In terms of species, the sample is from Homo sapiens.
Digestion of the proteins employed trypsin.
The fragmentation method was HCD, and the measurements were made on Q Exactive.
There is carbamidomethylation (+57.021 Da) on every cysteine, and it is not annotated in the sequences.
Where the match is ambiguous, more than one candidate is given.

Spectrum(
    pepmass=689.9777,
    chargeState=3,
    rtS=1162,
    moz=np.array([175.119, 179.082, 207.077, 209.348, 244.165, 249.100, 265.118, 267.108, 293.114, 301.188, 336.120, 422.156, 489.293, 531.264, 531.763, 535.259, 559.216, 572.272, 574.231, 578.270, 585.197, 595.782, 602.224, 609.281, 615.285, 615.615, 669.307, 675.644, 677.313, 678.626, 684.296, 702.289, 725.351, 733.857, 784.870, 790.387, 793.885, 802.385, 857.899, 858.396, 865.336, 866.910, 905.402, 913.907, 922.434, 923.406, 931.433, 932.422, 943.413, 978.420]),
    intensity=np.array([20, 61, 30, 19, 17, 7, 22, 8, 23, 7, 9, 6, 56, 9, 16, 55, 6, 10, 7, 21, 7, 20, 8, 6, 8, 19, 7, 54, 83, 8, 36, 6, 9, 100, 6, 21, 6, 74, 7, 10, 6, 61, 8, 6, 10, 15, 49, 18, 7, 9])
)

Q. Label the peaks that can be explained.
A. y(1)+ (175.119) | a(1)+ (179.082) | b(1)+ (207.077) | internal-EH-H2O (249.100) | internal-YE-CO (265.118) | internal-EH (267.108) | internal-YE (293.114) | b(2)+ (336.120) | y(3)+ (489.293) | y(8)++ (531.264) | y(12)+++ (535.259) | a(4)+ (574.231) | y(13)+++ (578.270) | y(9)++ (595.782) | b(4)+ (602.224) | y(10)++ (677.313) | parent-NH3+++ (684.296) | y(11)-NH3++ (725.351) | y(11)++ (733.857) | y(6)+ (790.387) | y(12)++ (802.385) | y(13)-H2O++ (857.899) | y(13)-NH3++ (858.396) | y(13)++ (866.910) | y(7)+ (905.402) | y(14)-H2O++ (922.434) | y(14)++ (931.433)

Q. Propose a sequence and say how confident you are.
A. [+43.0058]-YEEHLYERDEGDKWR
Estimated confidence: very likely
Alternatives: nothing close